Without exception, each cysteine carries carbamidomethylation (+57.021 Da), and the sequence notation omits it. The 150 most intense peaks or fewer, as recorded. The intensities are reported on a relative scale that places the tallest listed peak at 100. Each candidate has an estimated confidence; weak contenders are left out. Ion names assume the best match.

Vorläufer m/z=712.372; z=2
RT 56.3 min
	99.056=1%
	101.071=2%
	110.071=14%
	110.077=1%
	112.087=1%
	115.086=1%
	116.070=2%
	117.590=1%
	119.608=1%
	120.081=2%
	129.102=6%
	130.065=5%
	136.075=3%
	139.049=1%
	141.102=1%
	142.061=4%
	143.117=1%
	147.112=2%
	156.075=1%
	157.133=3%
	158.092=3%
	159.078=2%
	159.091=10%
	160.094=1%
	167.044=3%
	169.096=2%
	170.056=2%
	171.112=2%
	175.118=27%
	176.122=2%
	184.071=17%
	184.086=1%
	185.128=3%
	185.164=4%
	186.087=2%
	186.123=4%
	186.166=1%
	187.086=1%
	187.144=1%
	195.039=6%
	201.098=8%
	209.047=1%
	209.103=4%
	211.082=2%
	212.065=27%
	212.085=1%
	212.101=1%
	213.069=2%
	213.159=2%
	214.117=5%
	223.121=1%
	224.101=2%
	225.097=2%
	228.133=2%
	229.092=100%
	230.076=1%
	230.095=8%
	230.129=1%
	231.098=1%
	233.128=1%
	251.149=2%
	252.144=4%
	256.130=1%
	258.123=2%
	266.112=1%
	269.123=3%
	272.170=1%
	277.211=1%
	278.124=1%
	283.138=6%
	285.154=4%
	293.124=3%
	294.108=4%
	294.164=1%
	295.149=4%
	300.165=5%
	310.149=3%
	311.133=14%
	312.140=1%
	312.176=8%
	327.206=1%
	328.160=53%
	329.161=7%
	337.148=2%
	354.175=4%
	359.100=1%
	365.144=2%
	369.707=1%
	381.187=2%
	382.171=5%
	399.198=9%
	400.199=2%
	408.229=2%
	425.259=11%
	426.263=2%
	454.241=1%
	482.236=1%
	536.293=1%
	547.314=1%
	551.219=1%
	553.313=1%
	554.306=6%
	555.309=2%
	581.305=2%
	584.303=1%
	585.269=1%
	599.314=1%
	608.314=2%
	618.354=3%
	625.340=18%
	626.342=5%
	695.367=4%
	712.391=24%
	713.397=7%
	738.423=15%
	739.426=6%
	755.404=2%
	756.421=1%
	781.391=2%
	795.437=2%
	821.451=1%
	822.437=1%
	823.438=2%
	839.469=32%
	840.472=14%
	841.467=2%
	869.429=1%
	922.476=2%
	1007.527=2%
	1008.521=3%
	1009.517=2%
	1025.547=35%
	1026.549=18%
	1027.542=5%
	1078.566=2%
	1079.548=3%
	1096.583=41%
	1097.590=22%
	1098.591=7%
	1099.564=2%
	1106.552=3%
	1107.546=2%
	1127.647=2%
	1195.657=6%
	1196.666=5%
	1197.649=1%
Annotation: 175.118 is y1 +R | 312.176 is y2 +H | 425.259 is y3 +L | 554.306 is y4 +E | 625.340 is y5 +A | 738.423 is y6 +I | 839.469 is y7 +T | 1025.547 is y8 +W | 1096.583 is y9 +A | 1195.657 is y10 +V | 229.092 is b2 +NN | 328.160 is b3 +V | 399.198 is b4 +A | 158.092 is y1-NH3 | 294.164 is y2-H2O | 295.149 is y2-NH3 | 408.229 is y3-NH3 | 536.293 is y4-H2O | 608.314 is y5-NH3 | 821.451 is y7-H2O | 822.437 is y7-NH3 | 1008.521 is y8-NH3 | 1078.566 is y9-H2O | 1079.548 is y9-NH3 | 211.082 is b2-H2O | 212.065 is b2-NH3 | 310.149 is b3-H2O | 311.133 is b3-NH3 | 381.187 is b4-H2O | 382.171 is b4-NH3 | 781.391 is b7-H2O | 201.098 is a2 | 300.165 is a3 | 143.117 is int. VA-CO | 157.133 is int. IA-CO | 171.112 is int. VA | 185.128 is int. IA | 186.123 is int. NV-CO | 214.117 is int. NV | 230.129 is int. AW-CO | 251.149 is int. LH | 258.123 is int. AW | 285.154 is int. NVA | 110.071 is Imm-H | 112.087 is Imm-R-NH3 | 159.091 is Imm-W | 160.094 is Imm-W iso1 | 176.122 is y1 iso1 | 213.069 is b2-NH3 iso1 | 230.095 is b2 iso1 | 231.098 is b2 iso2 | 312.140 is b3-NH3 iso1 | 329.161 is b3 iso1 | 400.199 is b4 iso1 | 426.263 is y3 iso1 | 555.309 is y4 iso1 | 626.342 is y5 iso1 | 739.426 is y6 iso1 | 840.472 is y7 iso1 | 1009.517 is y8-NH3 iso1 | 1026.549 is y8 iso1 | 1097.590 is y9 iso1 | 1098.591 is y9 iso2 | 1196.666 is y10 iso1
Top hit: NNVAWTIAELHR, 99%
Modifications: none | Molecular formula: C63H98N20O18 | Explained intensity: 74% | Backbone bonds with an ion: 10 of 11 | Residues the ladder does not order: none

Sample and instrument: The biological material was derived from Nitrospira moscoviensis. Recorded for this sample: run type: fraction series; strain: M-1; genome: NZ_CP011801.1; material: cells; medium: NOB mineral salts medium with nitrite; setting: membrane bioreactor, steady state; extract: soluble protein fraction, high pH reversed-phase fractionated; fraction: high pH fraction 6. Digestion was done with trypsin. The instrument used was Q Exactive.